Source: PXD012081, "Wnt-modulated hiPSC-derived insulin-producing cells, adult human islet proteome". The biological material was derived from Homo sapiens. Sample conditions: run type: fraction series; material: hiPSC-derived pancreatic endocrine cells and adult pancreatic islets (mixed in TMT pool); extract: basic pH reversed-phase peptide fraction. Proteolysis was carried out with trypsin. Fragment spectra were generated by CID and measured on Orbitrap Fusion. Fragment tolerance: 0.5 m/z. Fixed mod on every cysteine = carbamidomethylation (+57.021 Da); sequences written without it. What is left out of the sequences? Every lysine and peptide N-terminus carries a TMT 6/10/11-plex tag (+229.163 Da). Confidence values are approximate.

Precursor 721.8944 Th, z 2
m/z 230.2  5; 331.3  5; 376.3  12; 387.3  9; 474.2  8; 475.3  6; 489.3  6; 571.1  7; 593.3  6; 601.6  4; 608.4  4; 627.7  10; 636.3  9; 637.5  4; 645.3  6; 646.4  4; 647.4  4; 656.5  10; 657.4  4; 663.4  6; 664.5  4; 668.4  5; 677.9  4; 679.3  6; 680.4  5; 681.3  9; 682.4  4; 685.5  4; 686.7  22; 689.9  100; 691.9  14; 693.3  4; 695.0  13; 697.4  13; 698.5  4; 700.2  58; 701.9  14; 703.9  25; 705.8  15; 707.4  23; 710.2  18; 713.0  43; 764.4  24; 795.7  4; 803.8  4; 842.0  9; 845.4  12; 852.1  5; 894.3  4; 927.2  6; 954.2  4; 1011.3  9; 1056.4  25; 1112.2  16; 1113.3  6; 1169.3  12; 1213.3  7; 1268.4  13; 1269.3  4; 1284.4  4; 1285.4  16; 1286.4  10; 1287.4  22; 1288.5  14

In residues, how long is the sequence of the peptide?
The peptide is 10 residues long.

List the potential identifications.
#1 TTGFQYELVR (0.99)

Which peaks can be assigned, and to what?
954.2 (y7); 1011.3 (y8); 1112.2 (y9); 636.3 (b4); 764.4 (b5); 927.2 (b6); 1056.4 (b7); 1169.3 (b8); 1268.4 (b9); 713.0 (parent-18^2); 637.5 (b4 13C); 1113.3 (y9 13C); 1269.3 (b9 13C)